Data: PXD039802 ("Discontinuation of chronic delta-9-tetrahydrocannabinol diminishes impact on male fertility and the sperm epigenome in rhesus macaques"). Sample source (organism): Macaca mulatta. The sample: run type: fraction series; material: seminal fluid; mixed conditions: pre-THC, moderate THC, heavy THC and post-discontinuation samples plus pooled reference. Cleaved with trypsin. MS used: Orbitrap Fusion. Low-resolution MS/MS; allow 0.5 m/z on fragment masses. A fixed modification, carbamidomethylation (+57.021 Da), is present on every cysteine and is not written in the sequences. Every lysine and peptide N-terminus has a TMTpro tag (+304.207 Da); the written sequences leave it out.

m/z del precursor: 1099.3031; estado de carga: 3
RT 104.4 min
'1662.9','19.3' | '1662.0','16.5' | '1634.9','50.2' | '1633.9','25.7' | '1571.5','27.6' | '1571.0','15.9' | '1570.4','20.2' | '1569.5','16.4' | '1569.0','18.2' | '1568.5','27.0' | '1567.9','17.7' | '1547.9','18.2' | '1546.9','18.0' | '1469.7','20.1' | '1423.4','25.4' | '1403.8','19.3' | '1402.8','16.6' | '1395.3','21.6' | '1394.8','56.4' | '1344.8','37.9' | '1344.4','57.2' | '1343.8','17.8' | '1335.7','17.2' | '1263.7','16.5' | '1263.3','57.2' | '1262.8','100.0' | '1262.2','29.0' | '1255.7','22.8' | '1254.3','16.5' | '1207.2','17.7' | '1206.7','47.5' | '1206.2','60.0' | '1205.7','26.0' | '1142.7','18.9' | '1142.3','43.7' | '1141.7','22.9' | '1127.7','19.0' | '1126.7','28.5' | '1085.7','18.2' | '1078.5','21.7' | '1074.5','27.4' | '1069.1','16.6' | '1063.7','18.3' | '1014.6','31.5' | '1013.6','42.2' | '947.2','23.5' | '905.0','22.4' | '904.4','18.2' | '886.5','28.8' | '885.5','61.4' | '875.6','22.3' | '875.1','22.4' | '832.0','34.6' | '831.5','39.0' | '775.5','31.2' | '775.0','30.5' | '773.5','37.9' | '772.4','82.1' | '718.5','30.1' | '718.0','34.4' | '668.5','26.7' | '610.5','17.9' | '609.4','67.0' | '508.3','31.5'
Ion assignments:
508.3 → y2
609.4 → y3
610.5 → y3 M+1
668.5 → b7++
718.0 → b8++
772.4 → y4
773.5 → y4 M+1
775.5 → b9++
832.0 → b10++
875.6 → b11++
885.5 → y5
886.5 → y5 M+1
904.4 → b12++
1013.6 → y6
1014.6 → y6 M+1
1085.7 → b15++
1126.7 → y7
1127.7 → y7 M+1
1142.3 → b16++
1206.2 → b17++
1255.7 → y8
1262.8 → b18++
1344.4 → b19++
1394.8 → b20++
1402.8 → y9
1423.4 → b21++
1546.9 → y11
1547.9 → y11 M+1
1633.9 → y12
1662.9 → b10
Assignment: KTAALQNVN[Deamidated]ISGSFELQLYTGK, probability 0.45 or KTAALQN[Deamidated]VNISGSFELQLYTGK, probability 0.15 or KTAALQ[Deamidated]NVNISGSFELQLYTGK, probability 0.10
Precursor neutral mass: 3294.887 Da